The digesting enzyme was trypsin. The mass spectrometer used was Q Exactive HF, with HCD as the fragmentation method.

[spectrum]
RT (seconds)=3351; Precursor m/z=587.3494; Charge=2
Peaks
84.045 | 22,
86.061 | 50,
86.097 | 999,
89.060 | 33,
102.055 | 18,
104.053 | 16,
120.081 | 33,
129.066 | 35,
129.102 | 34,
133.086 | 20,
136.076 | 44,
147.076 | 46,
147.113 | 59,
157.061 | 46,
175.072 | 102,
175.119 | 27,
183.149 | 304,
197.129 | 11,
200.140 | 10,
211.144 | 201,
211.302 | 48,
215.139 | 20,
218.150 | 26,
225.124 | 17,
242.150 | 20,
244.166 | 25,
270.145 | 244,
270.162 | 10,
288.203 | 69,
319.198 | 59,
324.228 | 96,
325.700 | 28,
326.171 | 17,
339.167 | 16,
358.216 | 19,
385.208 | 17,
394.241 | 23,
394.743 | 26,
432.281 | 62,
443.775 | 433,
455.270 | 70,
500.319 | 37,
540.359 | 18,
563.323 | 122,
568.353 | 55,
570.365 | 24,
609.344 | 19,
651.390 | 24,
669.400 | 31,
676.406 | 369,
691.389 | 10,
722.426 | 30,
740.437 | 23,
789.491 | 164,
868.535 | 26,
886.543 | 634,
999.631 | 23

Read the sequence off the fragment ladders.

Since the precursor at m/z 587.3494 has charge 2+, its neutral mass is 1172.684 Da.

y ladder (C-terminus first), start = water + proton (19.018):
y1 147.113: +128.095 = K
y2 218.150: +71.037 = A
y3 319.198: +101.048 = T
y4 432.281: +113.083 = L/I
y5 563.323: +131.042 = M
y6 676.406: +113.083 = L/I
y7 789.491: +113.085 = L/I
y8 886.543: +97.052 = P
y9 999.631: +113.088 = L/I
Spacing between the final y ion and MH+: 174.06 = perhaps S + S

Reading from the N-terminal end, the b series starts at a proton (1.007):
b2 175.072: +174.065 = perhaps S + S
b4 385.208: +210.136 = a mass that would fit L/I + P

Together the steps give [gap 174.065]LPLLMLTAK, with each open stretch written as its mass. I and L are not distinguished.

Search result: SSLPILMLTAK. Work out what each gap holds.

The gap of 174.065 is SS, calculated 174.064.
The whole peptide comes to 1172.684 Da, against 1172.684 measured.

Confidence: 99%
Explained peaks: 86.097 = imm(L/I); 104.053 = imm(M); 129.102 = y1-H2O+; 147.076 = a2+; 147.113 = y1+; 157.061 = b2-H2O+; 175.072 = b2+; 183.149 = internal LP-CO; 197.129 = internal LT-H2O; 200.140 = y2-H2O+; 211.144 = internal LP; 215.139 = internal LT; 218.150 = y2+; 270.145 = b3-H2O+; 319.198 = y3+; 324.228 = internal LPI; 358.216 = internal ILM; 385.208 = b4+; 432.281 = y4+; 443.775 = y8++; 455.270 = internal PILM; 500.319 = y9++; 563.323 = y5+; 568.353 = internal PILML; 669.400 = internal PILMLT; 676.406 = y6+; 789.491 = y7+; 868.535 = y8-H2O+; 886.543 = y8+; 999.631 = y9+